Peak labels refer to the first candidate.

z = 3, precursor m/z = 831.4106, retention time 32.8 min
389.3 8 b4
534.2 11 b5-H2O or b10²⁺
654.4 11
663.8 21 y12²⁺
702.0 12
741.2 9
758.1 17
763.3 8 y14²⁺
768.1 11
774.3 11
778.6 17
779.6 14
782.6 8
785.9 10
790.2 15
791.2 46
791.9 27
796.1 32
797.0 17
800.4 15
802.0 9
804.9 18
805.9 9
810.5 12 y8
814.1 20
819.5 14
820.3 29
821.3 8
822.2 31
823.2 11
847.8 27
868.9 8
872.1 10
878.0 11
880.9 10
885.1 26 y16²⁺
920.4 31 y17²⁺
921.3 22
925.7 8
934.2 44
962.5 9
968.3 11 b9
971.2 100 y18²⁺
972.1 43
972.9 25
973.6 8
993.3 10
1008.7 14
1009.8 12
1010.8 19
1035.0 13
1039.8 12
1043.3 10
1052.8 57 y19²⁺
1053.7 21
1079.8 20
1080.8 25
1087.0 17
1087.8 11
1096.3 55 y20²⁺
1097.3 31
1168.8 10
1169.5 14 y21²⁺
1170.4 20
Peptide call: GPFSYTAEDVVEINC(cam)HGGIVSLK, probability 0.90
Modifications: carbamidomethylation on C15
Theoretical neutral mass: 2491.2053 Da
Error: +1.9 ppm
Explained intensity: 29%
Bond coverage: 9 of 22
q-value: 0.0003
Precursor neutral mass: 2491.210 Da
Order not shown by the fragments: G1-P2, E8-D9, E12-C15, H16-K23

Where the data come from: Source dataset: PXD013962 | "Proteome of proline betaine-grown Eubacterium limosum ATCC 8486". In terms of species, the sample is from Eubacterium limosum. Experimental condition: strain: ATCC 8486; material: cells; medium: defined medium with 50 mM proline betaine; treatment: growth substrate proline betaine. enzyme=trypsin. Source instrument: Orbitrap Fusion. Fragment m/z values are accurate only to about 0.5.